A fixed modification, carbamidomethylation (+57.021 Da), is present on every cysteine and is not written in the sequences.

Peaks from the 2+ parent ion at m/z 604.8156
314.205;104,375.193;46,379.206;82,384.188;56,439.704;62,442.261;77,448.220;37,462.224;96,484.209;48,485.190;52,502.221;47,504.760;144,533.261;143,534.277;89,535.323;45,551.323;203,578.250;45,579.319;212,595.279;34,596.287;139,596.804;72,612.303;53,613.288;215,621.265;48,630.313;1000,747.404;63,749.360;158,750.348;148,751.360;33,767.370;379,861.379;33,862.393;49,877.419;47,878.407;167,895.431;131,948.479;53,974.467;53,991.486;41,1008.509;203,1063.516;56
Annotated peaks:
b(3)	314.205
y(3)	375.193
int. LQH	379.206
y(7)²⁺	384.188
y(8)-NH3²⁺	439.704
b(4)	442.261
y(8)²⁺	448.220
y(4)	462.224
int. PASNN	484.209
y(9)²⁺	504.760
y(5)	533.261
a(5)	551.323
b(5)	579.319
y(6)-H2O	612.303
y(6)-NH3	613.288
y(6)	630.313
b(7)	747.404
y(7)-H2O	749.360
y(7)-NH3	750.348
y(7)	767.370
y(8)-H2O	877.419
y(8)-NH3	878.407
y(8)	895.431
b(9)	948.479
y(9)-NH3	991.486
y(9)	1008.509
Ranking:
1. SILQHPASNNK - very high, 99%
Modified residues: none
Chemical formula: C51H85N17O17
Theoretical neutral mass: 1207.6309 Da
Precursor error: -11.8 ppm
Intensity explained: 83%
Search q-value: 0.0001
Specificity: one end was not made by the enzyme

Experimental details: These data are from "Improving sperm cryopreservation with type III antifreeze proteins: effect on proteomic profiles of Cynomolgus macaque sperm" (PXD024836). The sample: organism: Macaca fascicularis; material: sperm. The peptides result from digestion with trypsin. Source instrument: timsTOF Pro.